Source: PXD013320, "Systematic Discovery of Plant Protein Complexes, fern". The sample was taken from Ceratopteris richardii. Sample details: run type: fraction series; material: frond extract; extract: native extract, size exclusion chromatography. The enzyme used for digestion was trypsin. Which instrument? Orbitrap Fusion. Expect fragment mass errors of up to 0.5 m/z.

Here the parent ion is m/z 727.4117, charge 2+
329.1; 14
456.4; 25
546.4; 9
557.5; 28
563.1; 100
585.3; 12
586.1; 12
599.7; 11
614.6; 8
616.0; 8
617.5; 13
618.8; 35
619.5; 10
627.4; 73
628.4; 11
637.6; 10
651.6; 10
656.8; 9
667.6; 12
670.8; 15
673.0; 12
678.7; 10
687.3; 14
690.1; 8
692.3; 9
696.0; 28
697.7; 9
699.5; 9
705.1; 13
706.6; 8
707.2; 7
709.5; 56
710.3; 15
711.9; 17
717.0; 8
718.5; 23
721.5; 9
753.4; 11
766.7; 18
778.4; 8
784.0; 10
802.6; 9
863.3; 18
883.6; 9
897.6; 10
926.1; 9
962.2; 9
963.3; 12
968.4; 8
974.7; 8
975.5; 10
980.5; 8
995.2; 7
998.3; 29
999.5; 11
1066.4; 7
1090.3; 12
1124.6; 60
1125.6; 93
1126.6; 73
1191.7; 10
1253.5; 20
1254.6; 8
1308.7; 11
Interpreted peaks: y4 (456.4) | y5 (557.5) | y10^2+ (563.1) | y11^2+ (619.5) | precursor-18^2+ (718.5) | b8 (897.6) | b9-18 (980.5) | y10 (1124.6)
Top hit: DTLPEDLLTPVLK
Reliability: strong
Could also be: nothing close
Mods: none | Calculated mass: 1452.8076 Da | Error: +0.9 ppm | Intensity explained: 22% | Protein match: acetyl-CoA C-acyltransferase (KP509_02G094100, A0A8T2VFQ9) | Residues: 47-59 | Protein's organism: Ceratopteris richardii | Residues the ladder does not order: D1-T2, P4-L8, P10-K13